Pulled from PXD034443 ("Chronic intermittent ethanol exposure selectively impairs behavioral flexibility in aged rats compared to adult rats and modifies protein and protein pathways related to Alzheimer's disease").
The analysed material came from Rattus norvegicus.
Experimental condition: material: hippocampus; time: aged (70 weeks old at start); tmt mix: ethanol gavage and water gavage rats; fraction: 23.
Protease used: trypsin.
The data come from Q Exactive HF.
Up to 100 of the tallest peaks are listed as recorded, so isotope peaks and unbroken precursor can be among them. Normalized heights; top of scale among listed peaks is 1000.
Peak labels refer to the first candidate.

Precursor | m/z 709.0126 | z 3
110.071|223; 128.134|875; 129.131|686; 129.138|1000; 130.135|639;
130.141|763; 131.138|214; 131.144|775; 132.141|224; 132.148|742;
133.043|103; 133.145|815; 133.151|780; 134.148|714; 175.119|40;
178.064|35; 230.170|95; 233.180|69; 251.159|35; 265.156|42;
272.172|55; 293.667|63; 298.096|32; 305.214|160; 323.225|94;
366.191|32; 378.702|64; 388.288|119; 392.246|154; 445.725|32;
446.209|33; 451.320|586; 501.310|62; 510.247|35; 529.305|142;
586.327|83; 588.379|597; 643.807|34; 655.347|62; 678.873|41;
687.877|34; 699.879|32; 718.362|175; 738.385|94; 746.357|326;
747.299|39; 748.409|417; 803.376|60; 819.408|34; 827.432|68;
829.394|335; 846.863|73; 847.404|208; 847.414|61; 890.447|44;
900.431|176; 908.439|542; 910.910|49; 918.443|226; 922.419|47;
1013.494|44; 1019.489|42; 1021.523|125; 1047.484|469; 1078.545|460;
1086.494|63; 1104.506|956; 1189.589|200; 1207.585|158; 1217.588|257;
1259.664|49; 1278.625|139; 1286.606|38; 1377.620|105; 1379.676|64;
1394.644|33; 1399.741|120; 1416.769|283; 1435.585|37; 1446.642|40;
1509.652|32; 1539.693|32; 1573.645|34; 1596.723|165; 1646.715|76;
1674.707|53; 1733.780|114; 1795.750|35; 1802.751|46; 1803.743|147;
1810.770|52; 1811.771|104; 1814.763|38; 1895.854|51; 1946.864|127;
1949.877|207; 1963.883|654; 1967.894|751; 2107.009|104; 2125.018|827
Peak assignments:
* 110.071 = H immonium
* 128.134 = reporter ion
* 129.131 = reporter ion
* 129.138 = reporter ion
* 130.135 = reporter ion
* 130.141 = reporter ion
* 131.138 = reporter ion
* 131.144 = reporter ion
* 132.141 = reporter ion
* 132.148 = reporter ion
* 133.043 = C(cam) immonium
* 133.145 = reporter ion
* 133.151 = reporter ion
* 134.148 = reporter ion
* 265.156 = b2²⁺
* 293.667 = b3²⁺
* 298.096 = C[Carbamidomethyl]H internal
* 305.214 = cleaved tag
* 366.191 = y3-NH3²⁺
* 392.246 = b1
* 446.209 = y4-NH3²⁺
* 451.320 = y1
* 501.310 = a2
* 529.305 = b2
* 586.327 = b3
* 588.379 = y2
* 718.362 = a4
* 746.357 = b4
* 748.409 = y3
* 819.408 = a5
* 829.394 = b5-H2O
* 847.404 = b5
* 890.447 = a6
* 900.431 = b6-H2O
* 908.439 = y4
* 918.443 = b6
* 1019.489 = a7
* 1021.523 = y5
* 1047.484 = b7
* 1078.545 = y6
* 1086.494 = b8-H2O
* 1104.506 = b8
* 1189.589 = a9
* 1207.585 = y7
* 1217.588 = b9
* 1278.625 = y8
* 1377.620 = b10
* 1379.676 = y9
* 1539.693 = y10
* 1596.723 = y11
* 1646.715 = a12
* 1674.707 = b12
* 1733.780 = y12
* 2125.018 = precursor
Best match: [TMTpro]-SHGC[Carbamidomethyl]TAEGLC[Carbamidomethyl]C[Carbamidomethyl]HK[TMTpro] 0.99
Error: -0.0 ppm; Intensity explained: 80%; Bond coverage: 12 of 12; Protein: Insulin receptor (Insr, P15127); Position in protein: 224-236; Taxon: Rattus norvegicus